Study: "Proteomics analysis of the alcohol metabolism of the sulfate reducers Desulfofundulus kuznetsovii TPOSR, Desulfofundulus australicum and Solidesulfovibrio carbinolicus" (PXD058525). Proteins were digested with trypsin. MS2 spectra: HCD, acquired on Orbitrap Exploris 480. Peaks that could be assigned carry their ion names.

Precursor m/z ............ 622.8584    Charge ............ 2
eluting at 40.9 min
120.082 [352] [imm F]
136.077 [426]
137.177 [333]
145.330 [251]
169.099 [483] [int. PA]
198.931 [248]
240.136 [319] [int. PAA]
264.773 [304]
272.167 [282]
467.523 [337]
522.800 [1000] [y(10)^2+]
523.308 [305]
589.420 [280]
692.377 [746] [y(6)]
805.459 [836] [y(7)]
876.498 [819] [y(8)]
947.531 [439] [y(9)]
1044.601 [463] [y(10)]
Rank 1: LSPAALLEGFAR (confidence 90%)
Mods: none | Molecular formula: C57H93N15O16 | Calculated monoisotopic mass: 1243.6925 Da | Precursor error: +7.8 ppm | Explained intensity: 66% | Cleavages seen: 5 of 11 | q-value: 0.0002